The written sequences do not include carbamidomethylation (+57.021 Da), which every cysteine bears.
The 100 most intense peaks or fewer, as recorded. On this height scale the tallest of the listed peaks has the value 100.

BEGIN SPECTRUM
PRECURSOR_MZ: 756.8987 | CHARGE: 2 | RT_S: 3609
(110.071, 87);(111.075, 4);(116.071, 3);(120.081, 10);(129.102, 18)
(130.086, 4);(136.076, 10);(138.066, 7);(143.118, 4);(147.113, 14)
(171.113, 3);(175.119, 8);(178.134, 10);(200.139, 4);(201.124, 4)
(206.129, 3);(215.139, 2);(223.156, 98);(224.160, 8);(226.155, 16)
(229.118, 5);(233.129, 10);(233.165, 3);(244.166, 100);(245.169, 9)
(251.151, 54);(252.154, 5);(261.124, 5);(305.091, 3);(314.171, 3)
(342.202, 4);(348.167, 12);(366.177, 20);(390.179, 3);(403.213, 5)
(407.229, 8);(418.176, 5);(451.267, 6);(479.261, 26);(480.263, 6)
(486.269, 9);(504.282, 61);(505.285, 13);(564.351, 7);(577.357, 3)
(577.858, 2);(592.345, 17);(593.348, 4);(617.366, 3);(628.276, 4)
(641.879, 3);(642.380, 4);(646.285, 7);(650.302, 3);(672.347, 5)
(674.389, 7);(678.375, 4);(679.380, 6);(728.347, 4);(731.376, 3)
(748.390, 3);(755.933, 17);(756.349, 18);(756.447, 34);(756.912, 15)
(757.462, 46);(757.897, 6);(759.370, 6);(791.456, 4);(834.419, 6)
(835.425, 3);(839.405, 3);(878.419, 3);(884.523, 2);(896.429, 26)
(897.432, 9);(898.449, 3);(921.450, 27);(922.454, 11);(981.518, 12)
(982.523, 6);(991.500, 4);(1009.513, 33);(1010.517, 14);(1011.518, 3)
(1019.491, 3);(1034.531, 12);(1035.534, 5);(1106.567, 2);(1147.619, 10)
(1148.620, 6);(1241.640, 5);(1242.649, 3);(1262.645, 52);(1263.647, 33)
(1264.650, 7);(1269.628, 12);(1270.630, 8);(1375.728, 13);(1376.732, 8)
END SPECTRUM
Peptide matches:
* HIDLISCGLPYPK (99%)
PTMs: only the fixed ones
Measured neutral mass: 1511.783 Da
Residues the ladder does not order: none
Matched peaks: 110.071 is imm(H), 111.075 is imm(H)+i, 129.102 is y1-H2O, 130.086 is y1-NH3, 136.076 is imm(Y), 143.118 is int(GL-CO), 147.113 is y1, 171.113 is int(GL), 201.124 is int(IS), 223.156 is a2, 224.160 is a2+i, 226.155 is y2-H2O, 229.118 is int(ID), 233.129 is int(PY-CO), 244.166 is y2, 245.169 is y2+i, 251.151 is b2, 252.154 is b2+i, 261.124 is int(PY), 305.091 is int(SCG), 342.202 is int(IDL), 348.167 is b3-H2O, 366.177 is b3, 407.229 is y3, 418.176 is int(ISCG), 451.267 is a4, 479.261 is b4, 480.263 is b4+i, 486.269 is y4-H2O, 504.282 is y4, 505.285 is y4+i, 564.351 is a5, 592.345 is b5, 593.348 is b5+i, 617.366 is y5, 674.389 is y6, 679.380 is b6, 748.390 is parent-NH3(2+), 834.419 is y7, 835.425 is y7+i, 839.405 is b7, 878.419 is b8-H2O, 896.429 is b8, 897.432 is b8+i, 921.450 is y8, 922.454 is y8+i, 981.518 is a9, 982.523 is a9+i, 991.500 is b9-H2O, 1009.513 is b9, 1010.517 is b9+i, 1011.518 is b9+2i, 1034.531 is y9, 1035.534 is y9+i, 1106.567 is b10, 1147.619 is y10, 1148.620 is y10+i, 1241.640 is a11, 1242.649 is a11+i, 1262.645 is y11, 1263.647 is y11+i, 1264.650 is y11+2i, 1269.628 is b11, 1270.630 is b11+i, 1375.728 is y12, 1376.732 is y12+i

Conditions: Proteolysis: trypsin. The peptide ions were fragmented by HCD; the mass spectrometer was Orbitrap Exploris 480.